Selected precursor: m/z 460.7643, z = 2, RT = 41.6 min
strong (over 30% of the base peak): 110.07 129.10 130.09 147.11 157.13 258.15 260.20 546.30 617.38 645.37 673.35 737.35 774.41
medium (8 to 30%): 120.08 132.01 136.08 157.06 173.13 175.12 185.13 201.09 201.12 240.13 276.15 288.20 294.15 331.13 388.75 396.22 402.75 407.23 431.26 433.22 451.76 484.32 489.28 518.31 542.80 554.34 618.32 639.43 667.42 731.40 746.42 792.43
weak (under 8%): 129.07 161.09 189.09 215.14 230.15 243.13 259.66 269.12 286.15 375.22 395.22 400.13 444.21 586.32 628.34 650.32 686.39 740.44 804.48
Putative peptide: ERFIVEK
Reliability: strong
Other possibilities: -
Elemental formula: C42H69N11O12
Theoretical neutral mass: 919.5127 Da
Precursor mass error: +1.4 ppm
Bonds covered: 5 of 6
Stretches of unproven order: E1-R2
Explained peaks:
mz,ion
120.08,imm. F
129.10,y1-H2O
130.09,y1-NH3
147.11,y1
258.15,y2-H2O
269.12,b2-NH3
276.15,y2
286.15,b2
375.22,y3
433.22,b3
451.76,prec-H2O²⁺
518.31,a4
546.30,b4
617.38,a5
628.34,b5-NH3
645.37,b5
746.42,a6
774.41,b6

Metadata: The sample was prepared from Dehalobacter restrictus. The proteins underwent trypsin digestion. The instrument was Orbitrap Exploris 480, and the fragmentation method was HCD.